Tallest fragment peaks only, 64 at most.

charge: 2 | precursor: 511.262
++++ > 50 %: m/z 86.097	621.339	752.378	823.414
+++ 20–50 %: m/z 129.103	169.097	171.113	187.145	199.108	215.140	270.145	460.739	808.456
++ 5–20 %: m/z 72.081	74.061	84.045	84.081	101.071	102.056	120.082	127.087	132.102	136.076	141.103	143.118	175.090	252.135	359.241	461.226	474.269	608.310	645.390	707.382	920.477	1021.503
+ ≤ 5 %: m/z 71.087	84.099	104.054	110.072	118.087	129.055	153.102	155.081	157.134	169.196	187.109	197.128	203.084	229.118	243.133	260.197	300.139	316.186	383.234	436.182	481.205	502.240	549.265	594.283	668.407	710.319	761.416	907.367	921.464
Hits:
* TPAMFDRAL (confidence 99%)
Chemical formula: C45H72N12O13S | Backbone bonds with an ion: 7 of 8 | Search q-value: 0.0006 | Precursor neutral mass: 1020.509 Da | Order taken from the database: R7-A8
Marked peaks: 74.06 a1, 86.10 imm(L/I), 104.05 imm(M), 120.08 imm(F), 132.10 y1, 141.10 int PA-CO, 169.10 int PA, 171.11 a2, 175.09 int AM-CO, 199.11 b2, 203.08 int AM, 252.14 b3-H2O, 270.15 b3, 300.14 int PAM, 359.24 y3, 460.74 y8 2+, 474.27 y4, 621.34 y5, 752.38 y6, 823.41 y7, 920.48 y8

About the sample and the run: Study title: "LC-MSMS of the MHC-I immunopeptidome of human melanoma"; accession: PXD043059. The sample was obtained from Homo sapiens. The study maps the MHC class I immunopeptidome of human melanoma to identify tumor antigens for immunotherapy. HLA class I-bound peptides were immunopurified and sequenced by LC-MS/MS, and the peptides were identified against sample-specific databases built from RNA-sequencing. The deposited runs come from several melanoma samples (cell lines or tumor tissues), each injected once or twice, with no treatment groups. The sample: extract: MHC class I immunoprecipitated peptides. These peptides were analyzed without prior protease digestion. The instrument in this experiment was orbitrap.